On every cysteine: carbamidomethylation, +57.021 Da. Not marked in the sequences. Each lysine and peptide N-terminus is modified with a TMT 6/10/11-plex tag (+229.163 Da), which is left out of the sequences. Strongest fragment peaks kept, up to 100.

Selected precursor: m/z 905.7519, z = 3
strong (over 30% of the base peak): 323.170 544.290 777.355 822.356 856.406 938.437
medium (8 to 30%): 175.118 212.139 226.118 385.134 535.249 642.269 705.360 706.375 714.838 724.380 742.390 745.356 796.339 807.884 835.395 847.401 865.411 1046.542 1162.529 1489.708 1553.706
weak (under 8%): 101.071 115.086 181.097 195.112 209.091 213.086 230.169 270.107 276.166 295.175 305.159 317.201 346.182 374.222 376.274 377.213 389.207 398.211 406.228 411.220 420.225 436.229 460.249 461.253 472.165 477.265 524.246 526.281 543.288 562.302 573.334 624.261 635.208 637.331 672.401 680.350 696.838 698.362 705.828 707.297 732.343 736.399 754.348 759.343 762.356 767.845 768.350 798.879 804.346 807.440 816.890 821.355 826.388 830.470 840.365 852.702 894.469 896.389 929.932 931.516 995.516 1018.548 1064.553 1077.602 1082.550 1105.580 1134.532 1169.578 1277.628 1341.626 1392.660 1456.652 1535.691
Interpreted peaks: 175.118 y1; 276.166 y2; 377.213 y3; 524.246 y4; 637.331 y5; 736.399 y6; 807.440 y7; 894.469 y8; 995.516 y9; 1082.550 y10; 1169.578 y11; 1341.626 y13; 1456.652 y14; 1553.706 y15; 777.355 y15++; 938.437 y18++; 317.201 b1; 374.222 b2; 461.253 b3; 642.269 b4; 840.365 b6; 1162.529 b9; 460.249 y4-CH4SO; 573.334 y5-CH4SO; 672.401 y6-CH4SO; 830.470 y8-CH4SO; 931.516 y9-CH4SO; 1018.548 y10-CH4SO; 1105.580 y11-CH4SO; 1277.628 y13-CH4SO; 1392.660 y14-CH4SO; 1489.708 y15-CH4SO; 745.356 y15-CH4SO++; 768.350 y15-H2O++; 929.932 y18-NH3++; 544.290 b4-H3PO4; 624.261 b4-H2O; 742.390 b6-H3PO4; 822.356 b6-H2O; 1064.553 b9-H3PO4; 1134.532 a9; 270.107 internal PN(+0.98)G; 323.170 internal PPQ; 385.134 internal PN(+0.98)GD; 420.225 internal PPQP; 472.165 internal PN(+0.98)GDS; 535.249 internal PPQPN(+0.98); 101.071 Q immonium; 230.169 intact tag
Best hit: SGST(+79.97)PTPPQPN(+0.98)GDSSTSAVIM(+15.99)TTR (confidence 0.90)
Modified residues: phosphorylation on T4, deamidation on N11 and oxidation on M21; Molecular formula: C105[13C]4H181N29[15N]O46PS; Precursor mass error: +1.1 ppm; Intensity explained: 57%; Backbone bonds with an ion: 19 of 23; Protein: Eukaryotic translation initiation factor 4 gamma 1-like isoform X1 (eif4g1b, A0AC58HE06); Residues: 240-263; Precursor neutral mass: 2714.234 Da; Order taken from the database: P5-T6, P7-Q9, G12-D13

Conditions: Biological source: Danio rerio. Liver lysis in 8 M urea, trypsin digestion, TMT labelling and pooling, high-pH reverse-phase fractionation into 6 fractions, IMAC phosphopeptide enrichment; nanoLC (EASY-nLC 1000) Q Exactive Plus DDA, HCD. For digestion, trypsin was used. MS instrument: Q Exactive Plus | fragmentation: HCD.